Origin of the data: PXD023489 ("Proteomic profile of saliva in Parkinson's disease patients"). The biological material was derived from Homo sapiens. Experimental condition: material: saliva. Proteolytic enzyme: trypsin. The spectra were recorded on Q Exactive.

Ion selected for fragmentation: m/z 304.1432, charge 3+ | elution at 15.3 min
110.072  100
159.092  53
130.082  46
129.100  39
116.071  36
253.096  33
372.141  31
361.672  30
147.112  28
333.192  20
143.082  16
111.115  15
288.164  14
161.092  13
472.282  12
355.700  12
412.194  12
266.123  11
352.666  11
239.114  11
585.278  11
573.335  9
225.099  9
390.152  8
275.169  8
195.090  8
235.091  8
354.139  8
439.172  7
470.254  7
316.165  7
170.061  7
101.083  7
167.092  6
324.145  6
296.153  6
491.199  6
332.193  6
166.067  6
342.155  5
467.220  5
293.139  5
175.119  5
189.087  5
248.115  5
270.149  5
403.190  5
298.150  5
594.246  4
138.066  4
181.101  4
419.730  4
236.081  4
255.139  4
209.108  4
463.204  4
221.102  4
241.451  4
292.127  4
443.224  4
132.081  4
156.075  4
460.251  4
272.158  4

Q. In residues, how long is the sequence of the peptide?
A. Peptide length = 7 residues.

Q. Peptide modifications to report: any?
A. No reportable modification.

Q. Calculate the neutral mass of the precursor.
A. The value is 909.408 Da, the product of (m/z − 1.00728) and 3.

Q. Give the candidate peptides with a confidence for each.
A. STHDHWK
Conf.: 99%

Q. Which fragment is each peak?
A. 110.07 = immonium H; 147.11 = y1; 159.09 = immonium W; 161.09 = a2; 189.09 = b2; 241.45 = y5^3; 293.14 = y4^2; 298.15 = a3; 316.17 = y2-17; 333.19 = y2; 352.67 = y5-18^2; 354.14 = int. THD; 361.67 = y5^2; 390.15 = int. HDH; 403.19 = y6-18^2; 412.19 = y6^2; 439.17 = int. DHW; 470.25 = y3; 491.20 = int. THDH; 585.28 = y4